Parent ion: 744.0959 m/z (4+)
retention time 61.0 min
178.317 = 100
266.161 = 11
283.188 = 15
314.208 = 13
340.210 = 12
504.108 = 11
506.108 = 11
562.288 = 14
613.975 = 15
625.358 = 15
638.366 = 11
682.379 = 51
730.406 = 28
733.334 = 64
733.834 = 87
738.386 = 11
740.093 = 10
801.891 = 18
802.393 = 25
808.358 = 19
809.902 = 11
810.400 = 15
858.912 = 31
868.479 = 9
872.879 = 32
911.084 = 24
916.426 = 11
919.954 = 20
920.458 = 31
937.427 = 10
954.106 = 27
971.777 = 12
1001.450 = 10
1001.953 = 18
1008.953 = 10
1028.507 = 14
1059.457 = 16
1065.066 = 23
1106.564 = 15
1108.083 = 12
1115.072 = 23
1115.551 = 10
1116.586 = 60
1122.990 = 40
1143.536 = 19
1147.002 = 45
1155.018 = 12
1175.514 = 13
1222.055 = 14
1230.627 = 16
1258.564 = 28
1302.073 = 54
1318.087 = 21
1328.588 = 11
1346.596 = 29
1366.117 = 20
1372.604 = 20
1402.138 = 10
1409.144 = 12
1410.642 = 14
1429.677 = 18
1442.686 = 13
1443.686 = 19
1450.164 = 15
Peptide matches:
* HKGVWGSVC(+57.02)DDNWGEKEDQVVC(+57.02)KQL (99%)
PTMs: carbamidomethylation on C9 and carbamidomethylation on C22
Error: -0.0 ppm
Matched intensity: 50%
Backbone bonds with an ion: 17 of 24
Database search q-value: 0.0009
Species: Homo sapiens
Observed mass: 2972.354 Da
Residues the ladder does not order: V4-W5, S7-V8, W13-G14, K16-E17, D18-Q19, Q24-L25
Assigned peaks:
* 266.161 = b2
* 283.188 = c2
* 340.210 = c3
* 625.358 = c5
* 682.379 = c6
* 730.406 = z6
* 801.891 = z13^2
* 802.393 = z13^2+i
* 808.358 = c14^2
* 809.902 = y13^2
* 810.400 = y13^2+i
* 858.912 = z14^2
* 868.479 = c8
* 872.879 = c15^2
* 911.084 = c23^3
* 916.426 = z15^2
* 1001.450 = c17^2
* 1001.953 = c17^2+i
* 1028.507 = c9
* 1122.990 = c19^2
* 1143.536 = c10
* 1147.002 = z19^2
* 1155.018 = y19^2
* 1175.514 = z20^2
* 1222.055 = c21^2
* 1230.627 = z10
* 1258.564 = c11
* 1302.073 = c22^2
* 1318.087 = z22^2
* 1346.596 = z23^2
* 1366.117 = c23^2
* 1372.604 = c12
* 1410.642 = z24^2

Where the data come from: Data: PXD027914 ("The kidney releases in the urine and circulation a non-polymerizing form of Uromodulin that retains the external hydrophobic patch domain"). The sample was sourced from Homo sapiens. Sample conditions: method: Orbitrap Fusion Lumos, chymotrypsin digest, EThcD. For digestion, chymotrypsin was used. Fragmentation type: EThcD.